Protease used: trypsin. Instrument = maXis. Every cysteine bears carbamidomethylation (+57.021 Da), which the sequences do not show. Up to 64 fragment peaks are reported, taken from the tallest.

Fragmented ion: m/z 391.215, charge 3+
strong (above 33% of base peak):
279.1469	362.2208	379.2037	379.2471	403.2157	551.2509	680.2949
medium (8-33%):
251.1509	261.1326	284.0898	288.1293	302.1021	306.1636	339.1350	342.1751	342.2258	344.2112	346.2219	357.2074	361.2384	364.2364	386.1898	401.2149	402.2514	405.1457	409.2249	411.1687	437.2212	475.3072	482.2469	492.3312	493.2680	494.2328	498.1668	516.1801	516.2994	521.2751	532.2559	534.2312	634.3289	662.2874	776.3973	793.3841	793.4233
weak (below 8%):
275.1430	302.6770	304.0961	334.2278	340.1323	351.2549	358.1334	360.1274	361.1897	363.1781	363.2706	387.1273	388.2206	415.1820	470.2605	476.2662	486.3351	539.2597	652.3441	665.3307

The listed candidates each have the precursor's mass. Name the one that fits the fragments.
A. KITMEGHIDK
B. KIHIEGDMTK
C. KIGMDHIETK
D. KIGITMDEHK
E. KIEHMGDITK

Option: B; peptide: KIHIEGDMTK.

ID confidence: 0.90
Explained peaks:
| m/z | ion |
|---|---|
| 551.2509 | y5 |
| 362.2208 | b3-NH3 |
| 680.2949 | y6 |
| 379.2037 | y3 |
| 379.2471 | b3 |
| 361.2384 | b3-H2O |
| 284.0898 | EGD-H2O internal |
| 364.2364 | IHI internal |
| 302.1021 | EGD internal |
| 662.2874 | y6-H2O |
| 793.4233 | b7 |
| 793.3841 | y7 |
| 251.1509 | IH internal |
| 776.3973 | b7-NH3 |
| 494.2328 | y4 |
| 475.3072 | b4-NH3 |
| 492.3312 | b4 |
| 405.1457 | GDMT internal |
| 361.1897 | y3-H2O |
| 415.1820 | IEGD internal |
| 304.0961 | GDM internal |
| 351.2549 | a3 |
| 302.6770 | b5-NH3++ |